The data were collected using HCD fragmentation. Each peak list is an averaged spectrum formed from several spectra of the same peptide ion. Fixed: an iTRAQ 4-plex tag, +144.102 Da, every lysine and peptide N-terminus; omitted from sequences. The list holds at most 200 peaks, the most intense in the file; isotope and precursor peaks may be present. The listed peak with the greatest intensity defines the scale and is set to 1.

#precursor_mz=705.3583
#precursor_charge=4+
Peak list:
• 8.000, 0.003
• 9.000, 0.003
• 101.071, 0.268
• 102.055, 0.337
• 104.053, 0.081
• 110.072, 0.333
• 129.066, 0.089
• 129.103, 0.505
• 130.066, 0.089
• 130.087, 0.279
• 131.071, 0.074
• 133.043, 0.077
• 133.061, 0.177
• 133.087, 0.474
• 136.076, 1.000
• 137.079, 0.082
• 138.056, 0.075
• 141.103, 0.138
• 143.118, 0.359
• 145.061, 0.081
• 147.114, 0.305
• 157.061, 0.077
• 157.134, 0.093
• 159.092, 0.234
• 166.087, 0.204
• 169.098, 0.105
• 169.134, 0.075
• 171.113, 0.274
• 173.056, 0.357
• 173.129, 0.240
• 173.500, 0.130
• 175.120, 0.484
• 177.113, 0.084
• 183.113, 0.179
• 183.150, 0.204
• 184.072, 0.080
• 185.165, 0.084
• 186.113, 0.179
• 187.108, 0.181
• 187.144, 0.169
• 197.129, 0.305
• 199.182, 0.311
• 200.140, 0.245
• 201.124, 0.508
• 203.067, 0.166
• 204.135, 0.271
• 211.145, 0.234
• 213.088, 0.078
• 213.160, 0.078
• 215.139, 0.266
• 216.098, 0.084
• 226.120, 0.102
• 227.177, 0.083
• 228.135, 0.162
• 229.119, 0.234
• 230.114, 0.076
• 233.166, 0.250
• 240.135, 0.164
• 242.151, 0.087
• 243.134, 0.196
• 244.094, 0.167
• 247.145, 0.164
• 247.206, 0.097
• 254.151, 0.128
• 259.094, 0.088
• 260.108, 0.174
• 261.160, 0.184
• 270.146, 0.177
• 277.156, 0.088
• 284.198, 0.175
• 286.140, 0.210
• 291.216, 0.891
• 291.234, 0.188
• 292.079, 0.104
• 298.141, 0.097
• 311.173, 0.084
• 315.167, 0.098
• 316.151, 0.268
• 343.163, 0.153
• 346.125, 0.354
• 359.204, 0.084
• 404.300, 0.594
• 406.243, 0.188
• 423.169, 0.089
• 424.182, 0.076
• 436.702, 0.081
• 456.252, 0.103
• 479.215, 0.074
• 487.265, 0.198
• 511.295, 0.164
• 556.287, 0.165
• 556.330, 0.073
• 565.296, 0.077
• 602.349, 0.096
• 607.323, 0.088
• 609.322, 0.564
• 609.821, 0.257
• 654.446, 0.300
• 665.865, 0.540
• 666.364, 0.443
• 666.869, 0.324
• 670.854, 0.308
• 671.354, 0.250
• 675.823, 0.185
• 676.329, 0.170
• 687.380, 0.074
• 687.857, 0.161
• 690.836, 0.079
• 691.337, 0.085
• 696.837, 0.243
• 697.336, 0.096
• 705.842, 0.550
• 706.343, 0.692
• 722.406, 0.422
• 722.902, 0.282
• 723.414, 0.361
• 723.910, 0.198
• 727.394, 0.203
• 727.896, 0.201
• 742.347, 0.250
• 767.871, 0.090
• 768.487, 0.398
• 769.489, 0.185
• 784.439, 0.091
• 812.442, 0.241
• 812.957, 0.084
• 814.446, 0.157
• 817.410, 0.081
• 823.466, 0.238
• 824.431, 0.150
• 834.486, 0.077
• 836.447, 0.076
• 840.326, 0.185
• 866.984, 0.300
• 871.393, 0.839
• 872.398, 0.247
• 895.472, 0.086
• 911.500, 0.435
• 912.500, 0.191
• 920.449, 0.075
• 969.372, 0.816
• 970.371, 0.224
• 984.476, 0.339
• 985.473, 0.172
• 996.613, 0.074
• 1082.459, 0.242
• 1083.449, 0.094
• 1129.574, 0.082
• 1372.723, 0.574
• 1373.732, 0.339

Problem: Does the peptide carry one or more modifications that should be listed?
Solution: Yes, the peptide has phosphorylation on S4.

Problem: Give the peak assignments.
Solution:
291.216 y1+ +K
404.300 y2+ +L
654.446 y4+ +LH
768.487 y5+ +N
670.854 y10++
727.394 y11++ +I
812.442 y13++ +GL
359.204 b2+ +DV
487.265 b3+ +Q
840.326 b6+ +S[Phospho]GE
969.372 b7+ +E
1082.459 b8+ +I
556.287 b4-H3PO4+
742.347 b6-H3PO4+
871.393 b7-H3PO4+
984.476 b8-H3PO4+
284.198 internal IIG
343.163 internal DNI
101.071 Imm-Q
102.055 Imm-E
110.072 Imm-H
671.354 y10++ iso1
727.896 y11++ iso1
769.489 y5+ iso1
812.957 y13++ iso1
872.398 b7-H3PO4+ iso1
970.371 b7+ iso1
985.473 b8-H3PO4+ iso1
1083.449 b8+ iso1

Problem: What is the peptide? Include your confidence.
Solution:
1. DVQS[Phospho]GEEIIGLIDDDNINLHLK (high)

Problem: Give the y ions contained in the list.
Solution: y1, y2, y4, y5, y10, y11 and y13.

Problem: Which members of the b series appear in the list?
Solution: b2, b3, b6, b7 and b8.